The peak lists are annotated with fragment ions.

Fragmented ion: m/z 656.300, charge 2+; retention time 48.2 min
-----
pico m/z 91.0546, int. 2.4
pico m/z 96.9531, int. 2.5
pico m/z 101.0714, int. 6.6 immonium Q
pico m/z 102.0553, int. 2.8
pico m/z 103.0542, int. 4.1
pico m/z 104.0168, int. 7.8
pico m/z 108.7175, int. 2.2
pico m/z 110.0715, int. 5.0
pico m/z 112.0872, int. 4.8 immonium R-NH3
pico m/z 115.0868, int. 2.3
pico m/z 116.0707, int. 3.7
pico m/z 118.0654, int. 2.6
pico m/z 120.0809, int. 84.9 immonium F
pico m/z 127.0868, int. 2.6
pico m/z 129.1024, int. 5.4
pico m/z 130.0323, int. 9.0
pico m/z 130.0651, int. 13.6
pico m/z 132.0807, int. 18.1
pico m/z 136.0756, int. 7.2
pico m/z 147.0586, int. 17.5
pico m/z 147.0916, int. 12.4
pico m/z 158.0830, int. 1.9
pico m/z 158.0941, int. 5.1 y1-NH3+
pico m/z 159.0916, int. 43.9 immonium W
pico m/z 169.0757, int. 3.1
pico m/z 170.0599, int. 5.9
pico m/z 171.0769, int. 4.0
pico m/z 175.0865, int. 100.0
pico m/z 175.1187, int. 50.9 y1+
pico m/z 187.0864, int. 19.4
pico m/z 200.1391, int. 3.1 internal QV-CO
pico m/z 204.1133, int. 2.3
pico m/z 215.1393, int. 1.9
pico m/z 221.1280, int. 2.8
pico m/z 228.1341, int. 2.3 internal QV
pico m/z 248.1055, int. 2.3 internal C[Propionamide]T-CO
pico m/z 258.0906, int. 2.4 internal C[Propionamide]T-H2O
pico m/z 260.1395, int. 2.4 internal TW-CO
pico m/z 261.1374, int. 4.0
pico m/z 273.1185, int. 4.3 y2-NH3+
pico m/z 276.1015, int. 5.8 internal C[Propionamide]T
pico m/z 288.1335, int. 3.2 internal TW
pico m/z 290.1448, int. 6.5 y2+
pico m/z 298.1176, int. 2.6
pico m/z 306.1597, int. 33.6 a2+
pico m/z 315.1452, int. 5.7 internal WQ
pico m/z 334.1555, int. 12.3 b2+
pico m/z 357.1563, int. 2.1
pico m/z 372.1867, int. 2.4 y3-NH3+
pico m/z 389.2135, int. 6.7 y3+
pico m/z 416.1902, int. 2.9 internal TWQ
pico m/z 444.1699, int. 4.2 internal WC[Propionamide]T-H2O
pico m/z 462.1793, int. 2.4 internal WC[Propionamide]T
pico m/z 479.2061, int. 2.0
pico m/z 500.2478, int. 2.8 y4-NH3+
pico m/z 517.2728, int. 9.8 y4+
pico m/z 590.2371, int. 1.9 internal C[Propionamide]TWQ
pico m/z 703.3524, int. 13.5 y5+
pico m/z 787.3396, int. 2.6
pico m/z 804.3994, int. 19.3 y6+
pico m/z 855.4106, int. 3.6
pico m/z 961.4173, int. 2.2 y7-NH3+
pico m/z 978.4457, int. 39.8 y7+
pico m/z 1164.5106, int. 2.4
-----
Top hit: FWC[Propionamide]TWQVDR
Match confidence: 90%
Modifications: propionamide on C3
Explained intensity: 58%
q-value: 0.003

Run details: The proteins had been digested by trypsin. Acquired with HCD fragmentation.